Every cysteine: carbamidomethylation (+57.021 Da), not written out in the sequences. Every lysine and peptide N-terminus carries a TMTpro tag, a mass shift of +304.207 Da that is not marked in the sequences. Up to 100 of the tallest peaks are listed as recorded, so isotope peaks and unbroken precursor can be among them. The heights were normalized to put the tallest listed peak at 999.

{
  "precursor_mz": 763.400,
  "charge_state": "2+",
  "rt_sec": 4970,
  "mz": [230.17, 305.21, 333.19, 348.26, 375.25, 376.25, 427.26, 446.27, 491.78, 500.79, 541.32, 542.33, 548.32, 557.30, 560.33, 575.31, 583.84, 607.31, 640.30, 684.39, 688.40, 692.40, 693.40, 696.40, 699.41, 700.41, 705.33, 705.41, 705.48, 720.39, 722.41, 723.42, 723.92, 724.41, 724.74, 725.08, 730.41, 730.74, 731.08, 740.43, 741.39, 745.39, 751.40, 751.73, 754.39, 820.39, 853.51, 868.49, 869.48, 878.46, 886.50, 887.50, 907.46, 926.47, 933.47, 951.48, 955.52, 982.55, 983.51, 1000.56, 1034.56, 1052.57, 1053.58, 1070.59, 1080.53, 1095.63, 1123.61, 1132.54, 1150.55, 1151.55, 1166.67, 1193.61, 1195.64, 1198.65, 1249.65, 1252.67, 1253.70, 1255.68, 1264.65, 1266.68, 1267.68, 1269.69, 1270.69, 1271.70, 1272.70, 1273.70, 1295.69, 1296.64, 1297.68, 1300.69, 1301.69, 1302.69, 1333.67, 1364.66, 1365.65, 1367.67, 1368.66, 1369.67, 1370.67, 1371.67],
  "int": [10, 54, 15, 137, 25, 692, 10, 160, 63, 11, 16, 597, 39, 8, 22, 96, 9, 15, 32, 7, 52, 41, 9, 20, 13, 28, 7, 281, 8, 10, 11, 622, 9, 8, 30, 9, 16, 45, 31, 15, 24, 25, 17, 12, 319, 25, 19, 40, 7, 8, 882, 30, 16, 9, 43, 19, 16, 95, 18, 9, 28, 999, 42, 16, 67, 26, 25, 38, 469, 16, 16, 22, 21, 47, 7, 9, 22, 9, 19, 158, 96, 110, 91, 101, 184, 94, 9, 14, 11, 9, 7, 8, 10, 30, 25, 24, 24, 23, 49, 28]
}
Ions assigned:
305.21,tag ion
333.19,y3
348.26,a1
376.25,b1
446.27,y4
542.33,b3-H3PO4
557.30,y5-H2O
575.31,y5
640.30,b3
688.40,y6
740.43,b5-H3PO4
754.39,p-H2O 2+
820.39,b5-H2O
853.51,b6-H3PO4
868.49,y8-H2O
886.50,y8
887.50,y8 isotope
933.47,b6-H2O
951.48,b6
955.52,y9-H3PO4
982.55,b7-H3PO4
1052.57,y10-H3PO4
1053.58,y10-H3PO4 isotope
1080.53,b7
1095.63,b8-H3PO4
1132.54,y10-H2O
1150.55,y10
1151.55,y10 isotope
1166.67,b9-H3PO4
1193.61,b8
1253.70,b10-H3PO4
1264.65,b9
1333.67,b10-H2O
Proposed peptide: APS[+79.9663]PTLELASR, confident, 99%
Elemental formula: C57[13C]7H110N15[15N]2O23P
Calculated monoisotopic mass: 1524.7874 Da
Matched intensity: 64%
Bond coverage: 7 of 10
Specificity: one end was not made by the enzyme
Order taken from the database: P2-S3, P4-T5, S10-R11

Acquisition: The biological material was derived from Mus musculus. Conditions of this sample: material: bone marrow-derived macrophages. Proteins were subjected to digestion with trypsin. Setup: Orbitrap Eclipse, CID.